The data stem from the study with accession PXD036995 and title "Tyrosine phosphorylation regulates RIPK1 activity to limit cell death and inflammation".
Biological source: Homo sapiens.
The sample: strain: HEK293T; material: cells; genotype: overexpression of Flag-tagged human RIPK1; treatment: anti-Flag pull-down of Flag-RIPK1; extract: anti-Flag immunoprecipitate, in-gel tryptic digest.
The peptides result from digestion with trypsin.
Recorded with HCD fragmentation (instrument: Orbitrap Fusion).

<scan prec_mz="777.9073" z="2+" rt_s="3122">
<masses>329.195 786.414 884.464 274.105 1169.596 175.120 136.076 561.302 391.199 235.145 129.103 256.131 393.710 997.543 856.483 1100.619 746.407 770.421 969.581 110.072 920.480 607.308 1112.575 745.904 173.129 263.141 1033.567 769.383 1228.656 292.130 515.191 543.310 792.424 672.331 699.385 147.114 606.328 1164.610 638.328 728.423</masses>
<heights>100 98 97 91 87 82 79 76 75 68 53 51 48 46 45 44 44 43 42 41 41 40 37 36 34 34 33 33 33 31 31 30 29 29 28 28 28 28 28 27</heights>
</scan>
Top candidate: VYQMLQK(cam)WVM(ox)R
Estimated confidence: more likely than not, 75%
Other candidates: VYQMLQK(cam)W(ox)VMR, less likely, 15%
The peaks do not settle the modification site.
Ions assigned, assuming the first: immonium Y (136.08) | y1 (175.12) | a2 (235.15) | b2 (263.14) | b3 (391.20) | y4-CH4SO (543.31) | y4 (607.31) | y9-NH3++ (638.33) | y5-CH4SO (728.42) | precursor-CH4SO++ (745.90) | precursor-CH4SO++ isotope (746.41) | y5 (792.42) | y6-CH4SO (856.48) | y6 (920.48) | y7 (1033.57) | y8 (1164.61)